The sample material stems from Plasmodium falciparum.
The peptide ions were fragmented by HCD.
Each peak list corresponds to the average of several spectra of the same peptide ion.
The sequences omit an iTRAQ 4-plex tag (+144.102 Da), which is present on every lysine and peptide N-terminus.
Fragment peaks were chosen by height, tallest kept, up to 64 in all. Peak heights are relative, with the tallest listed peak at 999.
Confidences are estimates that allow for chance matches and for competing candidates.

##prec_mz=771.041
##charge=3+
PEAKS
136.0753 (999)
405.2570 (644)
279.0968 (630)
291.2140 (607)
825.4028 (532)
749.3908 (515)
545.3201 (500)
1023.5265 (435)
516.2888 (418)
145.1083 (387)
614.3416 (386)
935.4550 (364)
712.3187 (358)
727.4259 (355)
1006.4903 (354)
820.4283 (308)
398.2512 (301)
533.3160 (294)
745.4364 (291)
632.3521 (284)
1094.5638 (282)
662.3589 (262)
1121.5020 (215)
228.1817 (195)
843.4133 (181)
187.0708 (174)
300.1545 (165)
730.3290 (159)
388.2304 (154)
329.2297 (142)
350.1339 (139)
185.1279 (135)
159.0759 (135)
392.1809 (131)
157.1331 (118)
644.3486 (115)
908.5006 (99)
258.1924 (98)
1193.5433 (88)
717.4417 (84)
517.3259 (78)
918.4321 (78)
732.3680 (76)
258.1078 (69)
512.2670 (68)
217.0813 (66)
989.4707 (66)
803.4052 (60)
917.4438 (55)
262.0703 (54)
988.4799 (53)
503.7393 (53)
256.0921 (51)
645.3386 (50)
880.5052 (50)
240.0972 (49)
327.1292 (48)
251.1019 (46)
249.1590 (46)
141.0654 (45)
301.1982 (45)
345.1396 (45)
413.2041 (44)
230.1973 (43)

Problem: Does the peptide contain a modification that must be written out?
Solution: Yes, the peptide bears phosphorylation on S3.

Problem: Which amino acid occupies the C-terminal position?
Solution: K = lysine.

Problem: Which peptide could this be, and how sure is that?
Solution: LAS[Phospho]FSLYDALADASEQNK, 0.99

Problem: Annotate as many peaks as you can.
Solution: {"136.0753": "imm. Y", "405.2570": "y2", "279.0968": "internal-YD", "291.2140": "y1", "825.4028": "b6-H2O", "749.3908": "y5", "545.3201": "b4-H3PO4", "1023.5265": "b8-H3PO4", "516.2888": "y3-NH3", "145.1083": "cleaved tag", "935.4550": "y7", "712.3187": "b5-H2O", "820.4283": "y6", "398.2512": "b3-H3PO4", "533.3160": "y3", "745.4364": "b6-H3PO4", "632.3521": "b5-H3PO4", "1094.5638": "b9-H3PO4", "662.3589": "y4", "1121.5020": "b8", "843.4133": "b6", "187.0708": "internal-DA", "300.1545": "internal-DAL", "730.3290": "b5", "388.2304": "y2-NH3", "329.2297": "b2", "350.1339": "internal-YDA", "185.1279": "internal-AL", "159.0759": "internal-AS", "392.1809": "internal-LYD", "157.1331": "internal-AL-CO", "644.3486": "y4-H2O", "908.5006": "b7-H3PO4", "258.1924": "b1", "918.4321": "y7-NH3", "732.3680": "y5-NH3", "258.1078": "internal-EQ", "217.0813": "internal-SE", "989.4707": "y8-NH3", "803.4052": "y6-NH3", "917.4438": "y7-H2O", "645.3386": "y4-NH3", "240.0972": "internal-EQ-H2O", "327.1292": "internal-SEQ-H2O", "251.1019": "internal-YD-CO", "141.0654": "internal-AS-H2O", "345.1396": "internal-SEQ", "230.1973": "a1"}

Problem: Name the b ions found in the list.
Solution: b1, b2, b5, b6 and b8.

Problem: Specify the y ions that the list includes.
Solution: y1, y2, y3, y4, y5, y6 and y7.

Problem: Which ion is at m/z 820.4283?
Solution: The signal at m/z 820.4283 is annotated y6: the last 6 residues (ASEQNK), charge 1+.